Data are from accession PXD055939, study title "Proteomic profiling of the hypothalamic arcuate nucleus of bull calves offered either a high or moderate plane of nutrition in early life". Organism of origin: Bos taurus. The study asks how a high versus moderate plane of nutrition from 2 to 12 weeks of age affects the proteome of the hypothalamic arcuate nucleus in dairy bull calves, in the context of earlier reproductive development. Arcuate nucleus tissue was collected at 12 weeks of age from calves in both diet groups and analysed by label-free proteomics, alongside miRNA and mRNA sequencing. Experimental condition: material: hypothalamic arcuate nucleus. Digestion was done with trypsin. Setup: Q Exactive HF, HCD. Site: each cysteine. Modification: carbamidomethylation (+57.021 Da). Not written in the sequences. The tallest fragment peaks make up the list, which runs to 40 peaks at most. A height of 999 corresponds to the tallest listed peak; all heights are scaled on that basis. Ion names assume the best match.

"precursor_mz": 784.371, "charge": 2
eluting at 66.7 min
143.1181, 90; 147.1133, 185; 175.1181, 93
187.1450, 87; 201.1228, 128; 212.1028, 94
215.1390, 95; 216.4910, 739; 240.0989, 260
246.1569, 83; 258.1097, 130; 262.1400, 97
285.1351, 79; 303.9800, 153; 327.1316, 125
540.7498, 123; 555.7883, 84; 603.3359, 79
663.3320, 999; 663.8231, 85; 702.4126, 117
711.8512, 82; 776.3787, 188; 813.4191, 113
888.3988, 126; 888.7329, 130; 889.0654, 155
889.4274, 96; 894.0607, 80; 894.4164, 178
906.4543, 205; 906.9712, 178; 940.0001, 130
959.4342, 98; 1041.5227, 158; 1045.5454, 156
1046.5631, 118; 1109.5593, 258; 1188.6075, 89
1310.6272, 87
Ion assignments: 147.1133 = y(1) | 240.0989 = b(2)-H2O | 258.1097 = b(2) | 262.1400 = y(2) | 327.1316 = b(3)-H2O | 603.3359 = y(5) | 702.4126 = y(6) | 1109.5593 = y(9) | 1310.6272 = y(11)
Peptide call: EQSNPYM(+15.99)VLDIDK
P(correct): 0.99
Also possible: none
Mods: oxidation on M7; Molecular formula: C67H106N16O25S; Monoisotopic mass: 1566.7236 Da; Bonds covered: 6 of 12; Protein: Rho-associated protein kinase 2 (ROCK2, Q28021); Location: 1192-1204; Neutral mass: 1566.727 Da; Residues the ladder does not order: E1-Q2, S3-N4, P5-M7, L9-I11